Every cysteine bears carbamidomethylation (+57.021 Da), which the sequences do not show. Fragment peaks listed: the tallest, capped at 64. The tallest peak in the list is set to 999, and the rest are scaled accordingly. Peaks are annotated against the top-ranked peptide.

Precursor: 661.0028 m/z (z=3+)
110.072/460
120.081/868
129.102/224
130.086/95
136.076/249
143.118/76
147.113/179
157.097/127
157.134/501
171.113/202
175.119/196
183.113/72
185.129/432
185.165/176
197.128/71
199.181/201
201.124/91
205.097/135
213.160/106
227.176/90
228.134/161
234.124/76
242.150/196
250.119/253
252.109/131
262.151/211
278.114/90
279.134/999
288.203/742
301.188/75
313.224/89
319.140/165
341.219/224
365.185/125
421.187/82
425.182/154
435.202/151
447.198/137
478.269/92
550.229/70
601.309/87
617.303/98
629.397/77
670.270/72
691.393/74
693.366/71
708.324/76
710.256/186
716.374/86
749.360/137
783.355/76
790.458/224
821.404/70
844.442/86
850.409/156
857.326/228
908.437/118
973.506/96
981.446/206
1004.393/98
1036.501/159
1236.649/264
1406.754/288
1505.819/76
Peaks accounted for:
110.072 imm(H)
120.081 imm(F)
175.119 y1
199.181 a2
227.176 b2
288.203 y2
313.224 a3
341.219 b3
629.397 y5
ID: IINHFSEMNEHIIDIR, 90%
Mods: none
Formula: C87H137N25O26S
Calculated monoisotopic mass: 1979.9887 Da
Error: -1.1 ppm
Bonds covered: 5 of 15

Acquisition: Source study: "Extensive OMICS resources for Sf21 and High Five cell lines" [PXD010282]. Species listed for the study: Spodoptera frugiperda and Trichoplusia ni. Sample conditions: strain: Sf21; material: cells; extract: tryptic peptides, high pH reversed-phase prefractionated; method: MaxQuant Andromeda peak list, HCD FTMS. The digestion used trypsin. Charge deconvolution was applied to those fragments whose charge was readable.